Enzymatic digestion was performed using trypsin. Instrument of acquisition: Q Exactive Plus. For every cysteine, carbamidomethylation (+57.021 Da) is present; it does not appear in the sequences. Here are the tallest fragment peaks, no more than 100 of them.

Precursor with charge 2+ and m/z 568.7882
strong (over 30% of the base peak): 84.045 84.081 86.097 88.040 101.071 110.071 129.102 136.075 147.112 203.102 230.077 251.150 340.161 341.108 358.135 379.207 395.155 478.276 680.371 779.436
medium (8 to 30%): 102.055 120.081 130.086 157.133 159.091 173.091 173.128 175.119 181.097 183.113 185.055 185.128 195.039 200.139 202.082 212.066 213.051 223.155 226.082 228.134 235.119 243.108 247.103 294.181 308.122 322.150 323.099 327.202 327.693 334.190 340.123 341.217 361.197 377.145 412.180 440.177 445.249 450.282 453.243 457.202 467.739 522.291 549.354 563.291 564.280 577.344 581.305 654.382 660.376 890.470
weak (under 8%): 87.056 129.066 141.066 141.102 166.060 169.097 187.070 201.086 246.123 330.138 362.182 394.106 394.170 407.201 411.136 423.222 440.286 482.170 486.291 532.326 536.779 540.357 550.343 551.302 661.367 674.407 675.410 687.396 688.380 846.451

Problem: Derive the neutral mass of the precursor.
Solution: Mass (neutral) 1135.562 Da, computed as (m/z − 1.00728) × 2.

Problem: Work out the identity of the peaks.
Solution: 84.045 (immonium Q-17); 86.097 (immonium L/I); 87.056 (immonium N); 88.040 (a1); 101.071 (immonium Q); 110.071 (immonium H); 200.139 (int QV-28); 202.082 (a2); 203.102 (y2); 212.066 (b2-18); 213.051 (b2-17); 223.155 (int LH-28); 228.134 (int QV); 230.077 (b2); 235.119 (int HP); 243.108 (int NQ); 251.150 (int LH); 322.150 (y3-18); 327.202 (int QVV); 330.138 (a3); 340.123 (b3-18); 340.161 (y3); 341.108 (b3-17); 341.217 (int VQL); 358.135 (b3); 379.207 (int QLH); 440.177 (b4-17); 440.286 (int VVQL); 445.249 (y8-18^2); 453.243 (y4); 457.202 (b4); 467.739 (b8^2); 478.276 (int VQLH); 563.291 (y5-18); 564.280 (y5-17); 581.305 (y5); 680.371 (y6); 779.436 (y7); 890.470 (y8-17)

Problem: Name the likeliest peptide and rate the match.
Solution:
* DNQVVQLHPS (0.99)